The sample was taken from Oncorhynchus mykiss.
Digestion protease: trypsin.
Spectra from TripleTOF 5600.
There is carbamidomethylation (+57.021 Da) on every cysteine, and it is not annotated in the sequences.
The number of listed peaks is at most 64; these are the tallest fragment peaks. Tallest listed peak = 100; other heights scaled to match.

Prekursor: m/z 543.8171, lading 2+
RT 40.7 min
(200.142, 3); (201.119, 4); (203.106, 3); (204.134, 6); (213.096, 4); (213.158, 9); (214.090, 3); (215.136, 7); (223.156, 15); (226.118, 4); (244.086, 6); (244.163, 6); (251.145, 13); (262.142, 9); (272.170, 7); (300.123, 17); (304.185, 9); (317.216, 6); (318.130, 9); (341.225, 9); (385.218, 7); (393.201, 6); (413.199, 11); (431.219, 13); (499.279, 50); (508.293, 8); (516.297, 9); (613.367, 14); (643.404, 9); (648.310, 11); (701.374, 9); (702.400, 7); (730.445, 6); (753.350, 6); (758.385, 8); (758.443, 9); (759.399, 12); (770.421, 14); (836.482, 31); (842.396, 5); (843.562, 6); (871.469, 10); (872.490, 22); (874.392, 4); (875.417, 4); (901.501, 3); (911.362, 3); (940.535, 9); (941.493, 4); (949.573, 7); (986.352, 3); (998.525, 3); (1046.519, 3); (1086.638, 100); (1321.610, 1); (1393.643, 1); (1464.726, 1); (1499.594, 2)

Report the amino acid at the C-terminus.
Lysine, written K.

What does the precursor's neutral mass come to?
1085.620 Da, which is the difference m/z − 1.00728 multiplied by 2.

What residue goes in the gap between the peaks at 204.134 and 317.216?
Observed 113.082, residue mass 113.084, matched to leucine or isoleucine (L/I).

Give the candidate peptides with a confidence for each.
- HIAVSYVIGK (99%)

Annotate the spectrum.
mz,ion
204.13,y2
223.16,a2
317.22,y3
508.29,b5
770.42,b7
836.48,y8
940.54,b9
949.57,y9
1086.64,p

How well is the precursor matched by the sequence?
theoretical_mz=543.8189; error=-3.4 ppm.

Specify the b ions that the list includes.
b5, b7 and b9.